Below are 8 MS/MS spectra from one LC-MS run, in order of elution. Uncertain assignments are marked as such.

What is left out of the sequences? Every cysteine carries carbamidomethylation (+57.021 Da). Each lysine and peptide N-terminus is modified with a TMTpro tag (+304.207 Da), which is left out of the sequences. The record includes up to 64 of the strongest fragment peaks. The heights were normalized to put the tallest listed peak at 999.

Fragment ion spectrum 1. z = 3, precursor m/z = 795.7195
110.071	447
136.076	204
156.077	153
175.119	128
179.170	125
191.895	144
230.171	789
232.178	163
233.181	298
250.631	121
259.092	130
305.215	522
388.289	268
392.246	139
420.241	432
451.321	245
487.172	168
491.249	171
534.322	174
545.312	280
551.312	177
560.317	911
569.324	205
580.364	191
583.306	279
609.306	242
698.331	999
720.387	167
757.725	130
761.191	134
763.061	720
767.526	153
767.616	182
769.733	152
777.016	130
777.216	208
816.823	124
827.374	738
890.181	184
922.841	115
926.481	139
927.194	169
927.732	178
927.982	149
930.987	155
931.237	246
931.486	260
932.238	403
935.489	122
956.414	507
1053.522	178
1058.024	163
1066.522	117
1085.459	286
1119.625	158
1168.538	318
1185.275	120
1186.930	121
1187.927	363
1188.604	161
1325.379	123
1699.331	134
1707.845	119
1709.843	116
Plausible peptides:
  SAAGEFADDPCSS(+79.97)VKR: about even
  SAAGEFADDPCS(+79.97)SVKR: about even
Localization is not certain.
Peak assignments (top candidate):
| m/z | ion |
|---|---|
| 175.119 | y1 |
| 305.215 | whole tag |
| 392.246 | b1 |
| 534.322 | b3 |
| 560.317 | y7-H3PO4 2+ |
| 609.306 | y7 2+ |
| 720.387 | b5 |
| 763.061 | p-H3PO4 3+ |
| 1053.522 | b8 |
| 1119.625 | y7-H3PO4 |
| 1168.538 | b9 |

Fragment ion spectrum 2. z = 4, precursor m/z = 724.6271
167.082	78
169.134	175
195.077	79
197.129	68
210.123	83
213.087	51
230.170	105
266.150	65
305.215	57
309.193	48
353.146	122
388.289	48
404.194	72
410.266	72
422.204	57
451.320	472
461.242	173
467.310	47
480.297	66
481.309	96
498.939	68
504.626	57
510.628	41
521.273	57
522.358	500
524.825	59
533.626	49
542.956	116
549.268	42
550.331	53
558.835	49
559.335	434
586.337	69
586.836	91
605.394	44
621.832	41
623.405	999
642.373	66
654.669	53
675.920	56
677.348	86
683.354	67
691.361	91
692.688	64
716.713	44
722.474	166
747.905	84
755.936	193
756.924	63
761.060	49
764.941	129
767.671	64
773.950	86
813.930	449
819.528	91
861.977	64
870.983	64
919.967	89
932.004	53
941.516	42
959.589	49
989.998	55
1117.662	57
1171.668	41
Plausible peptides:
  KSHSS(+79.97)PSLNPDAS(+79.97)PVTAK: highly likely
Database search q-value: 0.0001
Peak assignments:
| m/z | ion |
|---|---|
| 169.134 | PV-CO internal |
| 197.129 | PV internal |
| 213.087 | PD internal |
| 305.215 | whole tag |
| 410.266 | y5 2+ |
| 451.320 | y1 |
| 480.297 | y7-H3PO4 2+ |
| 481.309 | b3 2+ |
| 522.358 | y2 |
| 524.825 | b4 2+ |
| 542.956 | b9 3+ |
| 559.335 | b5-H3PO4 2+ |
| 586.337 | y9-H3PO4 2+ |
| 586.836 | y9-H3PO4 2+ M+1 |
| 605.394 | y3-H2O |
| 623.405 | y3 |
| 691.361 | b7-H2O 2+ |
| 722.474 | y4 |
| 747.905 | b8-H2O 2+ |
| 764.941 | b9-H3PO4 2+ |
| 813.930 | b9 2+ |
| 819.528 | y5 |
| 870.983 | b11-H3PO4 2+ |
| 919.967 | b11 2+ |
| 959.589 | y7-H3PO4 |
| 989.998 | b13-H3PO4 2+ |
| 1117.662 | b5-H3PO4 |
| 1171.668 | y9-H3PO4 |

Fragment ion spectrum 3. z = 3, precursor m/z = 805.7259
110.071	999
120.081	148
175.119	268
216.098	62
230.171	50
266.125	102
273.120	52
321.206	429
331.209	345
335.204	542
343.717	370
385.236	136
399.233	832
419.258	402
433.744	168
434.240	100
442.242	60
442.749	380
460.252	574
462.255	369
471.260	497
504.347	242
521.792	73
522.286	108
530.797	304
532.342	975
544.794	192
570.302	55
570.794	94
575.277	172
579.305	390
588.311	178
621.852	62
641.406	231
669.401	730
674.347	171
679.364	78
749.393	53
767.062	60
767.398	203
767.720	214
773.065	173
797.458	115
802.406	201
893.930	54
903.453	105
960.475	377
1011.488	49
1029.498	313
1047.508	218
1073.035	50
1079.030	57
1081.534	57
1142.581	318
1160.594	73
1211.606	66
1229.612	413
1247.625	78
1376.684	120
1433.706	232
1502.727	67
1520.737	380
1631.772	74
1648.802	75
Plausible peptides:
  NLHQSGFS(+79.97)LSGTQVDEGVR: more likely than not
  NLHQSGFSLS(+79.97)GTQVDEGVR: less likely
Localization is not certain.
Peak assignments (top candidate):
| m/z | ion |
|---|---|
| 110.071 | immonium H |
| 120.081 | immonium F |
| 175.119 | y1 |
| 216.098 | QS internal |
| 266.125 | HQ internal |
| 273.120 | QSG internal |
| 331.209 | y3 |
| 335.204 | b3 2+ |
| 399.233 | b4 2+ |
| 419.258 | b1 |
| 433.744 | b5-H2O 2+ |
| 434.240 | b5-NH3 2+ |
| 442.242 | y4-H2O |
| 442.749 | b5 2+ |
| 460.252 | y4 |
| 462.255 | b6-H2O 2+ |
| 471.260 | b6 2+ |
| 504.347 | a2 |
| 532.342 | b2 |
| 544.794 | b7 2+ |
| 575.277 | y5 |
| 579.305 | b8-H3PO4 2+ |
| 641.406 | a3 |
| 669.401 | b3 |
| 674.347 | y6 |
| 679.364 | b10-H3PO4 2+ |
| 773.065 | p-H3PO4 3+ |
| 797.458 | b4 |
| 802.406 | y7 |
| 903.453 | y8 |
| 960.475 | y9 |
| 1029.498 | y10-H2O |
| 1047.508 | y10 |
| 1142.581 | y11-H2O |
| 1160.594 | y11 |
| 1229.612 | y12-H3PO4 |
| 1376.684 | y13-H3PO4 |
| 1433.706 | y14-H3PO4 |
| 1520.737 | y15-H3PO4 |
| 1648.802 | y16-H3PO4 |

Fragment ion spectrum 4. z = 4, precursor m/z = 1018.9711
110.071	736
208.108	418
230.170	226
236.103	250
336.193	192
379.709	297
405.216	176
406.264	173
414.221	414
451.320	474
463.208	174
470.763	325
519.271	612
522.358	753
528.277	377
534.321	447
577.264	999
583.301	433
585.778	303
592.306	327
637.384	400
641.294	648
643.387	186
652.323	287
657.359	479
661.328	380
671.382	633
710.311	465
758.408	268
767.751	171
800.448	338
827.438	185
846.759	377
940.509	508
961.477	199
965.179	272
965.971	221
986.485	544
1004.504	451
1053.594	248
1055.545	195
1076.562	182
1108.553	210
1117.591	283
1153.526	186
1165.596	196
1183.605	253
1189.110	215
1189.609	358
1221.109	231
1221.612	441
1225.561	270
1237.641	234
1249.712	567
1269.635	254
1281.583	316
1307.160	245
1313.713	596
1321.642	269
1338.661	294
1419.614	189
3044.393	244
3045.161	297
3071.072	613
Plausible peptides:
  TQHSS(+79.97)LDQSS(+79.97)PPQSGVSASYNHPVLGM(+15.99)YDAK: highly likely
  TQHSS(+79.97)LDQS(+79.97)SPPQSGVSASYNHPVLGM(+15.99)YDAK: less likely
Localization is not certain.
Peak assignments (top candidate):
| m/z | ion |
|---|---|
| 110.071 | immonium H |
| 336.193 | b3 2+ |
| 379.709 | b4 2+ |
| 406.264 | b1 |
| 414.221 | b5-H3PO4 2+ |
| 451.320 | y1 |
| 463.208 | b5 2+ |
| 470.763 | b6-H3PO4 2+ |
| 522.358 | y2 |
| 528.277 | b7-H3PO4 2+ |
| 534.321 | b2 |
| 577.264 | b7 2+ |
| 592.306 | b8-H3PO4 2+ |
| 637.384 | y3 |
| 641.294 | b8 2+ |
| 643.387 | a3 |
| 657.359 | y9 2+ |
| 671.382 | b3 |
| 758.408 | b4 |
| 800.448 | y4 |
| 827.438 | b5-H3PO4 |
| 846.759 | y21 3+ |
| 940.509 | b6-H3PO4 |
| 986.485 | y6-H2O |
| 1004.504 | y6 |
| 1053.594 | y7-CH4SO |
| 1055.545 | b7-H3PO4 |
| 1108.553 | y18 2+ |
| 1117.591 | y7 |
| 1153.526 | b7 |
| 1183.605 | b8-H3PO4 |
| 1189.110 | y20-CH4SO 2+ |
| 1189.609 | y20-CH4SO 2+ M+1 |
| 1221.109 | y20 2+ |
| 1221.612 | y20 2+ M+1 |
| 1237.641 | y21-CH4SO 2+ |
| 1249.712 | y9-CH4SO |
| 1269.635 | y21 2+ |
| 1281.583 | b8 |
| 1313.713 | y9 |

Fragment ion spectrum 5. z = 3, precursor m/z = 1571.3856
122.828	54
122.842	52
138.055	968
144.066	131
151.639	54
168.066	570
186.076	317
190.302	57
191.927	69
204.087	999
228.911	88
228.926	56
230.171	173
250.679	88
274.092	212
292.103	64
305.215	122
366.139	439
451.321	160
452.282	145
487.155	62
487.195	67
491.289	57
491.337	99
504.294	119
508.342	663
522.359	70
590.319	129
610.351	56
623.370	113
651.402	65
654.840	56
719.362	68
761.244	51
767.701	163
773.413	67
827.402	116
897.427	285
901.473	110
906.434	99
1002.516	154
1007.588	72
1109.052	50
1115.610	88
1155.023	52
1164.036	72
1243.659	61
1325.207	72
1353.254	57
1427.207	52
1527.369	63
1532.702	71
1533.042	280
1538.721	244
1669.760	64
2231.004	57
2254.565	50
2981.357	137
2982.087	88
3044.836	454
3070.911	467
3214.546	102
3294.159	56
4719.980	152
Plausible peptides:
  FTGYQTIQQQS(+79.97)SSETEGEGGNTADASSEEEGDRVEDGK: less likely
  FTGYQTIQQQSSSETEGEGGNTADAS(+79.97)SEEEGDRVEDGK: less likely
  FTGYQTIQQQSS(+79.97)SETEGEGGNTADASSEEEGDRVEDGK: less likely
  FTGYQTIQQQSSS(+79.97)ETEGEGGNTADASSEEEGDRVEDGK: less likely
Localization is not certain.
Peak assignments (top candidate):
| m/z | ion |
|---|---|
| 305.215 | whole tag |
| 451.321 | y1 |
| 452.282 | b1 |
| 504.294 | y6 2+ |
| 508.342 | y2 |
| 590.319 | y8 2+ |
| 610.351 | b3 |
| 623.370 | y3 |
| 654.840 | y9 2+ |
| 719.362 | y10 2+ |
| 773.413 | b4 |
| 827.402 | y12 2+ |
| 897.427 | y14-H2O 2+ |
| 901.473 | b5 |
| 906.434 | y14 2+ |
| 1002.516 | b6 |
| 1007.588 | y6 |
| 1115.610 | b7 |
| 1155.023 | y20-H2O 2+ |
| 1164.036 | y20 2+ |
| 1243.659 | b8 |
| 1538.721 | p-H3PO4 3+ |

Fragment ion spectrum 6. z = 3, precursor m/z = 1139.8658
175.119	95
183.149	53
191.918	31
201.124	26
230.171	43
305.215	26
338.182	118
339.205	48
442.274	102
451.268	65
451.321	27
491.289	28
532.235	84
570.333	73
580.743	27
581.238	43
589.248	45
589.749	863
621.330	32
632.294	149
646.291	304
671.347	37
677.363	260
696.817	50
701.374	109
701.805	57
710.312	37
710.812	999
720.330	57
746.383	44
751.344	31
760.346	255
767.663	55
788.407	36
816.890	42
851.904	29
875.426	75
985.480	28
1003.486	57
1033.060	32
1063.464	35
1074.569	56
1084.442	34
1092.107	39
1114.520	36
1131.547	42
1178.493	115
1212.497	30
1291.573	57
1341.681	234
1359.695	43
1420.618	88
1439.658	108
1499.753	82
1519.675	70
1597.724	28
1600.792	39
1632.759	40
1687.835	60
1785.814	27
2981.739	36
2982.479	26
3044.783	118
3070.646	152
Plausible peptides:
  HQMSCDDIEVLSTGTPLQQES(+79.97)PELYR: almost certain
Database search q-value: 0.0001
Peak assignments:
| m/z | ion |
|---|---|
| 175.119 | y1 |
| 201.124 | LS internal |
| 305.215 | whole tag |
| 338.182 | y2 |
| 339.205 | PLQ internal |
| 442.274 | b1 |
| 451.268 | y3 |
| 532.235 | b6 2+ |
| 570.333 | b2 |
| 580.743 | b7-H2O 2+ |
| 581.238 | b7-NH3 2+ |
| 589.749 | b7 2+ |
| 646.291 | b8 2+ |
| 671.347 | y11-H3PO4 2+ |
| 677.363 | y5 |
| 701.374 | b3 |
| 701.805 | b9-H2O 2+ |
| 710.812 | b9 2+ |
| 720.330 | y11 2+ |
| 746.383 | y6-H3PO4 |
| 751.344 | b10-H2O 2+ |
| 760.346 | b10 2+ |
| 788.407 | b4 |
| 816.890 | b11 2+ |
| 875.426 | y7-H3PO4 |
| 1003.486 | y8-H3PO4 |
| 1063.464 | b6 |
| 1084.442 | y8-NH3 |
| 1131.547 | y9-H3PO4 |
| 1178.493 | b7 |
| 1212.497 | y9-NH3 |
| 1291.573 | b8 |
| 1341.681 | y11-H3PO4 |
| 1420.618 | b9 |
| 1439.658 | y11 |
| 1499.753 | y13-H3PO4 |
| 1519.675 | b10 |
| 1597.724 | y13 |
| 1600.792 | y14-H3PO4 |
| 1632.759 | b11 |
| 1687.835 | y15-H3PO4 |
| 1785.814 | y15 |

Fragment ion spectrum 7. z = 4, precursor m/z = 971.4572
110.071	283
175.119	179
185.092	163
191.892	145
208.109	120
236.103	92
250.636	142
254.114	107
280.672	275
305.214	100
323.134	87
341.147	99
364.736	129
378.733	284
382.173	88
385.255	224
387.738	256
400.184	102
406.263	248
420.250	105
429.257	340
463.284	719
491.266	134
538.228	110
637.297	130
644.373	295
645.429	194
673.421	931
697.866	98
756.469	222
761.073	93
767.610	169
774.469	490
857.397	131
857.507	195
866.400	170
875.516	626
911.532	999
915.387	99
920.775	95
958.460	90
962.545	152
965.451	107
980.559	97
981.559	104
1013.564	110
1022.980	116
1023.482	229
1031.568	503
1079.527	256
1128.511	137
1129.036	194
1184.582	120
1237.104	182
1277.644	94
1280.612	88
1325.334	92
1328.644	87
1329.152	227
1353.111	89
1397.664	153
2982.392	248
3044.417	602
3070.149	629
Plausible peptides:
  TGPLTTSS(+79.97)PSSQVLEALHSDDCHS(+79.97)PGLGTTPIR: highly likely
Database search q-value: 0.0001
Peak assignments:
| m/z | ion |
|---|---|
| 110.071 | immonium H |
| 175.119 | y1 |
| 185.092 | PS internal |
| 305.214 | whole tag |
| 385.255 | y3 |
| 400.184 | PSSQ internal |
| 406.263 | b1 |
| 463.284 | b2 |
| 644.373 | y6 |
| 645.429 | a4 |
| 673.421 | b4 |
| 774.469 | b5 |
| 857.397 | y23 3+ |
| 857.507 | b6-H2O |
| 866.400 | y16-H3PO4 2+ |
| 875.516 | b6 |
| 911.532 | y9 |
| 915.387 | y16 2+ |
| 958.460 | y18-H3PO4 2+ |
| 962.545 | b7 |
| 980.559 | y10-H3PO4 |
| 981.559 | y10-H3PO4 M+1 |
| 1022.980 | y19-H3PO4 2+ |
| 1023.482 | y19-H3PO4 2+ M+1 |
| 1031.568 | b8-H3PO4 |
| 1079.527 | y20-H3PO4 2+ |
| 1128.511 | y20 2+ |
| 1277.644 | y12-H3PO4 |
| 1328.644 | y25-H3PO4 2+ |
| 1329.152 | y25-H3PO4 2+ M+1 |

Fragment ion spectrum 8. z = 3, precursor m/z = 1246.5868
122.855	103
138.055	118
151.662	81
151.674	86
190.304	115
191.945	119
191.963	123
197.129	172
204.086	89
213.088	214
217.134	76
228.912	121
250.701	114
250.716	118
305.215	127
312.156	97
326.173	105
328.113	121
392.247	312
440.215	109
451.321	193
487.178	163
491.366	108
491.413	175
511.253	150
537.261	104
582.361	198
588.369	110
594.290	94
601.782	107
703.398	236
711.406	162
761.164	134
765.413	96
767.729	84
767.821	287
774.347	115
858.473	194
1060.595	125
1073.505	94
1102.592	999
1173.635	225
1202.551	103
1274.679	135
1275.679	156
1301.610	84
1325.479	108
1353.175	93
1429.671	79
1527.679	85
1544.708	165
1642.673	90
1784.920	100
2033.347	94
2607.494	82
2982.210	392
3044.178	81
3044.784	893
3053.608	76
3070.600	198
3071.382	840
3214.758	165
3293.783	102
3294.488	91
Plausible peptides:
  SPVDES(+79.97)GDEVQDPDVPVENATAPFFEMK: almost certain
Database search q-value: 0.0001
Peak assignments:
| m/z | ion |
|---|---|
| 305.215 | whole tag |
| 312.156 | PVD internal |
| 326.173 | PVE internal |
| 328.113 | DPD internal |
| 392.247 | b1 |
| 440.215 | VQDP internal |
| 451.321 | y1 |
| 511.253 | PVENA internal |
| 582.361 | y2 |
| 588.369 | b3 |
| 703.398 | b4 |
| 711.406 | y3 |
| 858.473 | y4 |
| 1073.505 | b8-H3PO4 |
| 1102.592 | y6 |
| 1173.635 | y7 |
| 1202.551 | b9-H3PO4 |
| 1274.679 | y8 |
| 1275.679 | y8 M+1 |
| 1301.610 | b10-H3PO4 |
| 1429.671 | b11-H3PO4 |
| 1544.708 | b12-H3PO4 |
| 1642.673 | b12 |
| 1784.920 | y13 |

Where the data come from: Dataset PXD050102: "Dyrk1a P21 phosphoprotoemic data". Origin (species): Mus musculus. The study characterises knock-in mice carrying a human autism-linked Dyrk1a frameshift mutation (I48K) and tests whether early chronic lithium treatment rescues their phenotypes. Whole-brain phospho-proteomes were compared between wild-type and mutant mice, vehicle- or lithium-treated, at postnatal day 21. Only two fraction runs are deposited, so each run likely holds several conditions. Conditions of this sample: material: whole brain; time: postnatal day 21; extract: phosphopeptide immunoaffinity enrichment. Enzymatic digestion was performed using trypsin. Data were collected with HCD fragmentation on Orbitrap Fusion.